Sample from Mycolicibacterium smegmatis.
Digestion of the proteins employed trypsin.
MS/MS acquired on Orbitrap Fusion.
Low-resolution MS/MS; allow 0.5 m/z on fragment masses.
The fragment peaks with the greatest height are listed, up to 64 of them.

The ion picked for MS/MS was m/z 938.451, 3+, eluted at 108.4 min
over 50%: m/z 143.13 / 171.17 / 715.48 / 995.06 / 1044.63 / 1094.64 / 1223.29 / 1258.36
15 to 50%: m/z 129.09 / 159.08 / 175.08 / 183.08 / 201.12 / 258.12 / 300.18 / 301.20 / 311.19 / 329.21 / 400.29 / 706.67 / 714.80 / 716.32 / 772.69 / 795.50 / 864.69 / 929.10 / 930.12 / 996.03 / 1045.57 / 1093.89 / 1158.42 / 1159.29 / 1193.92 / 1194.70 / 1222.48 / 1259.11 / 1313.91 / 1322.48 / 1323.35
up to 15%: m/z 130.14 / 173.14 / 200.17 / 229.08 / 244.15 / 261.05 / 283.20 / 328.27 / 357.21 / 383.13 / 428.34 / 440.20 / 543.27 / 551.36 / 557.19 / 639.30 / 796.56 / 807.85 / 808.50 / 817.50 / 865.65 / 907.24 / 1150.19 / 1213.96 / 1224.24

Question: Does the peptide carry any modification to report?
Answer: None.

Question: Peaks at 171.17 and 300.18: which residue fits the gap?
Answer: The gap amounts to 129.01; the matching residue is glutamate (E) at residue mass 129.04.

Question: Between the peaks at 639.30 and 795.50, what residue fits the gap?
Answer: The residue mass of arginine (R) is 156.10, which matches the gap of 156.20.

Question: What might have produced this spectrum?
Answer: AVEAGAEVVMELADQFWGDRYGMLR, 99%

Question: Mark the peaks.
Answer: 143.13 (a2); 171.17 (b2); 1222.48 (y21++); 1158.42 (y19++); 300.18 (b3); 1093.89 (y18++); 714.80 (y11++); 864.69 (y14++); 175.08 (y1); 1322.48 (y23++); 159.08 (imm. W); 795.50 (y6); 1193.92 (y20++); 772.69 (y12++ or y19+++); 929.10 (y15++); 428.34 (b5); 807.85 (y13++); 639.30 (y5); 796.56 (y6 13C)

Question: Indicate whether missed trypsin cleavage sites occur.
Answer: 1 missed, following R20.

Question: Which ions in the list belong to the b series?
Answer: b2, b3 and b5.

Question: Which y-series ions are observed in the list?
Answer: y1, y5, y6, y11, y13, y14, y15, y18, y19, y20, y21 and y23.

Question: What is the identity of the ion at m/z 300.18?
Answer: m/z 300.18 is assigned as b3, that is, the first 3 residues (AVE), charge 1+.